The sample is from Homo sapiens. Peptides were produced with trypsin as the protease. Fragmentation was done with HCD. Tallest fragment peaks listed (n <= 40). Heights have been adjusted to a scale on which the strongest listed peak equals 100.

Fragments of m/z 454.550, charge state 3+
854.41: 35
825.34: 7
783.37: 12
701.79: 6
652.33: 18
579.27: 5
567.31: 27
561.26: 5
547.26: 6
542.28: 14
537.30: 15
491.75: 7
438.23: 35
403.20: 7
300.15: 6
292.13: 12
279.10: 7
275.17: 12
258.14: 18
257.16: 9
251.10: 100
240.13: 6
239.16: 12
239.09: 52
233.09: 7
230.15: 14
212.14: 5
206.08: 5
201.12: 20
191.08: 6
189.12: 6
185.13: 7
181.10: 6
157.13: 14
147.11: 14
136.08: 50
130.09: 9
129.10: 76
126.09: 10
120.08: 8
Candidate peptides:
- DYTKAMDVYQK	99%
Mods: none
Observed mass: 1360.628 Da
Order not fixed by the main ion series: D1-Y2
Ions assigned:
854.41: 35 = y7
825.34: 7 = b7
783.37: 12 = y6
701.79: 6 = ?
652.33: 18 = y5
579.27: 5 = b5
567.31: 27 = ?
561.26: 5 = b5-H2O
547.26: 6 = ?
542.28: 14 = y9++
537.30: 15 = y4
491.75: 7 = y8++
438.23: 35 = y3
403.20: 7 = ?
300.15: 6 = ?
292.13: 12 = int(YQ)
279.10: 7 = b2
275.17: 12 = y2
258.14: 18 = y2-NH3
257.16: 9 = y2-H2O
251.10: 100 = a2
240.13: 6 = ?
239.16: 12 = ?
239.09: 52 = ?
233.09: 7 = ?
230.15: 14 = int(TK)
212.14: 5 = int(TK-H2O)
206.08: 5 = ?
201.12: 20 = ?
191.08: 6 = ?
189.12: 6 = ?
185.13: 7 = ?
181.10: 6 = ?
157.13: 14 = ?
147.11: 14 = y1
136.08: 50 = imm(Y)
130.09: 9 = y1-NH3
129.10: 76 = y1-H2O
126.09: 10 = ?
120.08: 8 = ?